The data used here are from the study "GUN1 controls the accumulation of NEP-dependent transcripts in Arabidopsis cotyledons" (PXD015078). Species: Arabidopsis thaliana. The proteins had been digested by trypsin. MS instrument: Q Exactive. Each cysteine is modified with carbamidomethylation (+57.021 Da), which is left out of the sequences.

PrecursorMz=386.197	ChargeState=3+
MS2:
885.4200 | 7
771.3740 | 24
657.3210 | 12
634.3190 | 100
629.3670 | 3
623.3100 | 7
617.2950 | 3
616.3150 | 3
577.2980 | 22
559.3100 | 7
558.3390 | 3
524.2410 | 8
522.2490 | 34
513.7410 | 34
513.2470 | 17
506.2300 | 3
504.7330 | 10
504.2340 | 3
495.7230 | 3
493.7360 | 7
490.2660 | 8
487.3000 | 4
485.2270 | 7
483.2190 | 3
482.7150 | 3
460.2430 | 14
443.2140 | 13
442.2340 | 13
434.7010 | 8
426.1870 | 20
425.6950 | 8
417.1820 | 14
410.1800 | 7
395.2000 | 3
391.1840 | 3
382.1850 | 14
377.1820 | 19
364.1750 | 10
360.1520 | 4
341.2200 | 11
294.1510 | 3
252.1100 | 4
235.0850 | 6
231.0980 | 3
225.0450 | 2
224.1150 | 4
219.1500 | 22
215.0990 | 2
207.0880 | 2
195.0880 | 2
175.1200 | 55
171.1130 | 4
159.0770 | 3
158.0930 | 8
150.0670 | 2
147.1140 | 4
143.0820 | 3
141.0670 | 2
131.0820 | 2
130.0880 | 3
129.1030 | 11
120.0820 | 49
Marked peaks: 175.1200: y1 +R, 377.1820: y3 +SD, 490.2660: y4 +L, 577.2980: y5 +S, 634.3190: y6 +G, 771.3740: y7 +H, 885.4200: y8 +N, 443.2140: y8(2+), 493.7360: y9(2+) +T, 522.2490: y10(2+) +G, 171.1130: b2 +IG, 158.0930: y1-17, 360.1520: y3-17, 616.3150: y6-18, 617.2950: y6-17, 434.7010: y8-17(2+), 485.2270: y9-17(2+), 513.2470: y10-18(2+), 513.7410: y10-17(2+), 506.2300: b5-17, 382.1850: b8-17(2+), 483.2190: b10-17(2+), 131.0820: internal GT-28, 141.0670: internal GT-18, 159.0770: internal GT, 195.0880: internal HG, 224.1150: internal NH-28, 252.1100: internal NH, 410.1800: internal GTNH
ID: IGTNHGSLSDR (high)
Chemical formula: C46H77N17O18
Bond coverage: 9 of 10
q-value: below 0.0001
Precursor neutral mass: 1155.569 Da
Order taken from the database: S9-D10